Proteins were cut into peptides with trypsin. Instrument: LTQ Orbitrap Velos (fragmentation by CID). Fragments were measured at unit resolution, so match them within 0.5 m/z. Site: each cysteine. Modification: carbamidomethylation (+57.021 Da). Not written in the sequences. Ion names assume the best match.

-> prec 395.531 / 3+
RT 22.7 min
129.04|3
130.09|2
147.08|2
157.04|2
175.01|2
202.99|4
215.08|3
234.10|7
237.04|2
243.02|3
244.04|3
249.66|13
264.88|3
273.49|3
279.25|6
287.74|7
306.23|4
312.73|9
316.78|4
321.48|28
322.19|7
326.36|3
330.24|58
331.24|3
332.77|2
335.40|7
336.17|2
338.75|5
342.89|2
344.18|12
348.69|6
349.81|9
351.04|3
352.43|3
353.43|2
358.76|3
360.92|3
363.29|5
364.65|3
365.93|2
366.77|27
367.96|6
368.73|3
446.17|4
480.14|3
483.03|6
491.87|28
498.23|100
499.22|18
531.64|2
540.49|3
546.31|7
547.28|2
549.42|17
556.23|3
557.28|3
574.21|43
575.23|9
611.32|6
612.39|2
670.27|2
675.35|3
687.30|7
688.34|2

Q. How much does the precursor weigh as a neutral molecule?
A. In daltons, 1183.571, from (m/z − 1.00728) × 3.

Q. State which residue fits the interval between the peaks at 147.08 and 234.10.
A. With a residue mass of 87.03, serine (S) matches the gap of 87.02.

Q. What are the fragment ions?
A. 498.23 y4 | 574.21 b5 | 491.87 y8++ | 366.77 y9+++ | 499.22 y4 isotope | 549.42 y9++ | 249.66 y4++ | 344.18 b6++ | 575.23 b5 isotope | 687.30 b6 | 234.10 y2 | 611.32 y5 | 202.99 b2 | 446.17 b4 | 129.04 y1-H2O | 147.08 y1 | 175.01 a2 | 612.39 y5 isotope | 688.34 b6 isotope

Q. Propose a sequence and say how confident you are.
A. SDKDQITYSK
Reliability: 98%

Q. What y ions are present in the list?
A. y1, y2, y4, y5, y8 and y9.

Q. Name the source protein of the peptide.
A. Protein p102 (P102, Q601M0, Mesomycoplasma hyopneumoniae), residues 138 to 147; number of other genes with the same peptide: 1.